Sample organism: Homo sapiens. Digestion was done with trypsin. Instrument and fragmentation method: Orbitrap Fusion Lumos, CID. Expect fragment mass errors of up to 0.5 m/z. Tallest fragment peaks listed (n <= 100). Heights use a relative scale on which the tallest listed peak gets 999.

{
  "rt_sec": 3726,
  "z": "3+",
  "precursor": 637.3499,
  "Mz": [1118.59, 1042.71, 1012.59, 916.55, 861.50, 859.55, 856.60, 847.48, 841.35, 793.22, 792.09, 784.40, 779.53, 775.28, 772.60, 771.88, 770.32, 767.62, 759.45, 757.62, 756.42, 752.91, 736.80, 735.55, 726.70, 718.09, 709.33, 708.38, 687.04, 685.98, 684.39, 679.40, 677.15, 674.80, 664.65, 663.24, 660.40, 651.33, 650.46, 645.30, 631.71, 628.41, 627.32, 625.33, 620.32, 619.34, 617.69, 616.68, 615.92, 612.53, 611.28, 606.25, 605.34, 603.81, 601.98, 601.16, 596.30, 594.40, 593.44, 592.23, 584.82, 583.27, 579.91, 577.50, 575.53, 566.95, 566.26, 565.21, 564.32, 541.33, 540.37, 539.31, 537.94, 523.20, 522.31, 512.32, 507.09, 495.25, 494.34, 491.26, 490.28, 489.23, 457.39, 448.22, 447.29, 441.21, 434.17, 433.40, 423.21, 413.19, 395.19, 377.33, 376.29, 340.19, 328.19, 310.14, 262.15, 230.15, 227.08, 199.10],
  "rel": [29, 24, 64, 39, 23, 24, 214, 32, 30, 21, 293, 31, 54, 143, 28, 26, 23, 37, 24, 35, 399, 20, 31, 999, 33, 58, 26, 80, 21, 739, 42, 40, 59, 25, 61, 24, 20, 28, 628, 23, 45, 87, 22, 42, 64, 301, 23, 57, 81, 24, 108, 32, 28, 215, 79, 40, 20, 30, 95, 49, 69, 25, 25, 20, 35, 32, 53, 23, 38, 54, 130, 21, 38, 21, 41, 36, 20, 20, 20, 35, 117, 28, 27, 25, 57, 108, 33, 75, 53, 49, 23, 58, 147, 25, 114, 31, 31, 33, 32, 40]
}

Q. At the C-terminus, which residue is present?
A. Lysine, symbol K.

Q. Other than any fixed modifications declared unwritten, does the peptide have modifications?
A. Yes, this peptide has a TMT 6/10/11-plex tag on K16.

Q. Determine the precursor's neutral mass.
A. Subtract 1.00728 from the m/z and multiply the result by 3: 1909.028 Da.

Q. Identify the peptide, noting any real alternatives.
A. TPEIVAPQSAHAAFNK(+229.16)
P(correct): 0.99

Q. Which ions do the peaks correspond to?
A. 735.55 (y12²⁺) | 685.98 (y11²⁺) | 650.46 (y10²⁺) | 619.34 (y3-H2O) | 792.09 (y13²⁺) | 603.81 (y15³⁺) | 856.60 (y14²⁺) | 376.29 (y1) | 540.37 (b5) | 490.28 (y2) | 328.19 (b3) | 441.21 (b4) | 611.28 (b6) | 628.41 (b13-H2O²⁺) | 779.53 (y5) | 541.33 (b5 13C) | 423.21 (b4-H2O) | 199.10 (b2) | 916.55 (y6) | 491.26 (y2 13C)